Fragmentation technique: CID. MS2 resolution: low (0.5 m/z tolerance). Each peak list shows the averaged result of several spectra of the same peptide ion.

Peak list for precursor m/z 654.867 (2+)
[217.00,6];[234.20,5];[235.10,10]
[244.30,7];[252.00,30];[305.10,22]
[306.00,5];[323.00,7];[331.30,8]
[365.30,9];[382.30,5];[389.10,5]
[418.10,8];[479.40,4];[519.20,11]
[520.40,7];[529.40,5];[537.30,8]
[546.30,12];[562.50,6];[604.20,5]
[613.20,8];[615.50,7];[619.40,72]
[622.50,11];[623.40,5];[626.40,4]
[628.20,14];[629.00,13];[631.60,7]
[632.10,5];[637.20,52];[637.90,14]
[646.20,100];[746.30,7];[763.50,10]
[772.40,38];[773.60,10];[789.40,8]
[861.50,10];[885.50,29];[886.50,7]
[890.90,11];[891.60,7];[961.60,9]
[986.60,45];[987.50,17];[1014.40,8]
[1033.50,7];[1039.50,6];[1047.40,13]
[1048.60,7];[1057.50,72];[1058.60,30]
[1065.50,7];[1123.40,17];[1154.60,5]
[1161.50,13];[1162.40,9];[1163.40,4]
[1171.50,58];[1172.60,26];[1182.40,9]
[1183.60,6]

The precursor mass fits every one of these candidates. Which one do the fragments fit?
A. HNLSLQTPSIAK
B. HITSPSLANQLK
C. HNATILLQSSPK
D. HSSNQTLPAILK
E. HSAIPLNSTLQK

Candidate C.

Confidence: 0.99
Ion assignments: 244.30: y2, 331.30: y3, 418.10: y4, 546.30: y5, 772.40: y7, 885.50: y8, 986.60: y9, 1057.50: y10, 1171.50: y11, 252.00: b2, 323.00: b3, 537.30: b5, 763.50: b7, 891.60: b8, 1065.50: b10, 1039.50: y10-H2O, 1154.60: y11-NH3, 234.20: b2-H2O, 235.10: b2-NH3, 305.10: b3-H2O, 519.20: b5-H2O, 746.30: b7-NH3, 961.60: b9-NH3, 1047.40: b10-H2O, 646.20: parent-H2O²⁺, 773.60: y7+i, 886.50: y8+i, 987.50: y9+i, 1058.60: y10+i, 1172.60: y11+i